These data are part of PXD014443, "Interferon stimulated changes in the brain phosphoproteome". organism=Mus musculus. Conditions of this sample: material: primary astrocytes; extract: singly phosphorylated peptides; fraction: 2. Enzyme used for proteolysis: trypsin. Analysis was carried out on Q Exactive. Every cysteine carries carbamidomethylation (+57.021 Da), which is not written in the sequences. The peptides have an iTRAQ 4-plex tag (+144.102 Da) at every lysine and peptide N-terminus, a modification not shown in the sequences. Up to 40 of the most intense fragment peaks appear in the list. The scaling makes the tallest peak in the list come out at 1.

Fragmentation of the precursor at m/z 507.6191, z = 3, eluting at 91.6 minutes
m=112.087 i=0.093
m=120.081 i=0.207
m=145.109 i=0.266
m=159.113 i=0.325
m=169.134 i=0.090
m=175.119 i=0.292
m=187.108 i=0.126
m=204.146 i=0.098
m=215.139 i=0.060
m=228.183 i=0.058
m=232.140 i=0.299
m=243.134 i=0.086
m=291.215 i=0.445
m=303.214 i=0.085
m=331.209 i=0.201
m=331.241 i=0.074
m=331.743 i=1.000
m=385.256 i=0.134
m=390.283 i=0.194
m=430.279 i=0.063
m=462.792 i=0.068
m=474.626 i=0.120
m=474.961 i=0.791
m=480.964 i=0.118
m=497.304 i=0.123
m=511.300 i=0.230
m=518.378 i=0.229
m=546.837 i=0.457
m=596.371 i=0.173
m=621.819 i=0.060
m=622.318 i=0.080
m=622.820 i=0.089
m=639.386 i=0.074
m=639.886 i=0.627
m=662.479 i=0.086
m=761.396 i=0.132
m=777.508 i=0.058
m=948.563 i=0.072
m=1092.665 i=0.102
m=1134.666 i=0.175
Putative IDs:
- SVVS(+79.97)FDKVK: 99%
PTMs: phosphorylation on S4 | Calculated mass: 1519.8377 Da | Error: -1.4 ppm | Matched intensity: 60% | Organism: Mus musculus | Order not fixed by the main ion series: none
Explained peaks:
mz,ion
120.081,imm F
145.109,cleaved tag
204.146,a1
232.140,b1
291.215,y1
303.214,a2
331.209,b2
331.743,y3^2+
390.283,y2
430.279,b3
462.792,y5^2+
474.961,p-H3PO4^3+
497.304,y6-H3PO4^2+
546.837,y7-H3PO4^2+
596.371,y8-H3PO4^2+
662.479,y3
761.396,b6-H3PO4
777.508,y4
1092.665,y7-H3PO4